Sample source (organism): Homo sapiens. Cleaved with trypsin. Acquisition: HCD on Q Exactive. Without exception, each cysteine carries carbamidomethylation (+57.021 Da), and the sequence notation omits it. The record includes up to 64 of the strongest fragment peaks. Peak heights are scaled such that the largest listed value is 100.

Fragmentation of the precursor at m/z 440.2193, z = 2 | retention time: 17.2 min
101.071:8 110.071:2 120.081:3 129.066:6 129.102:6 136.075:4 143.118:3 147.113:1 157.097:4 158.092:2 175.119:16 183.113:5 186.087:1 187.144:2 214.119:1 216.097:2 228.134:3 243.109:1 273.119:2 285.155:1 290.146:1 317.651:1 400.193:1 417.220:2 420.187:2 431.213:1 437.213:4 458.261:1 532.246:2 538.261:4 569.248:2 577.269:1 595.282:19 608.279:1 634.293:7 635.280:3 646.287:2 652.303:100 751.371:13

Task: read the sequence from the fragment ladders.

The precursor sits at m/z 440.2193 with charge 2+, so the neutral mass is 878.424 Da.

The y-ion series, read from the C-terminus, with a start of 19.018 (water plus a proton):
y1 175.119: +156.101 = R
y2 290.146: +115.027 = D
y3 437.213: +147.067 = F
y4 538.261: +101.048 = T
y5 595.282: +57.021 = G
y6 652.303: +57.021 = G
y7 751.371: +99.068 = V
Mass difference, last y ion to MH+: 128.06 = perhaps Q, or A + G (order unknown)

b ladder, read from the N-terminal end, beginning with a proton (1.007):
b? 129.066: +128.059 = perhaps Q, or A + G (order unknown)
b? 228.134: +99.068 = V
b? 285.155: +57.021 = G

Reading, N- to C-terminus: <gap 128.059>VGGTFDR (unresolved stretches are given as masses).

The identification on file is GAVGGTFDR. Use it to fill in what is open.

- GA: calculated 128.059, observed 128.059
Whole peptide: calculated 878.425 Da, measured 878.424.

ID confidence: secure
Fragment matches: 101.07 = a2, 120.08 = immonium F, 129.07 = b2, 129.10 = internal VG-CO, 157.10 = internal VG, 158.09 = y1-NH3, 175.12 = y1, 214.12 = internal VGG, 216.10 = internal GGT, 228.13 = b3, 273.12 = y2-NH3, 285.16 = b4, 290.15 = y2, 317.65 = y6-H2O 2+, 420.19 = y3-NH3, 431.21 = precursor-H2O 2+, 437.21 = y3, 538.26 = y4, 577.27 = y5-H2O, 595.28 = y5, 634.29 = y6-H2O, 635.28 = y6-NH3, 652.30 = y6, 751.37 = y7